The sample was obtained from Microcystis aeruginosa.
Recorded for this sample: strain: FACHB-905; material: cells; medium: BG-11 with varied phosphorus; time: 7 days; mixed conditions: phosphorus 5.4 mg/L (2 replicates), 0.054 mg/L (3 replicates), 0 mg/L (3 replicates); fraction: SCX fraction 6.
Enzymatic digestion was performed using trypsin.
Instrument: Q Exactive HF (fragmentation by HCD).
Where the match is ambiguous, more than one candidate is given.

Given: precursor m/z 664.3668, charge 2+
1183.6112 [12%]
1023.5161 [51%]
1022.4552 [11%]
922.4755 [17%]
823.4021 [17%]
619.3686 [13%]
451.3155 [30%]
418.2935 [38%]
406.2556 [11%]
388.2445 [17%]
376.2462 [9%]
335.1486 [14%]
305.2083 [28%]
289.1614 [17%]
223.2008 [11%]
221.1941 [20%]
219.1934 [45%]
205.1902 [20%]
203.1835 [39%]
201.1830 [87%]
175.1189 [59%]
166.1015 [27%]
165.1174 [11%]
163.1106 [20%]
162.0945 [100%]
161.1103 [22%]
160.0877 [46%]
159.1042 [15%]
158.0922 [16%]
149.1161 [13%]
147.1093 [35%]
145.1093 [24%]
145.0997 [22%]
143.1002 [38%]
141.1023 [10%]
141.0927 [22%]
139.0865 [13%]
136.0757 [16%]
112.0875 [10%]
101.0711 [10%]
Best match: [iTRAQ8plex]-TVNVSNFSR 75%
Observed mass: 1326.719 Da
Peak annotations:
mz,ion
175.12,y1
823.40,y7
922.48,y8
406.26,b1
619.37,b3
158.09,y1-17
112.09,imm R-17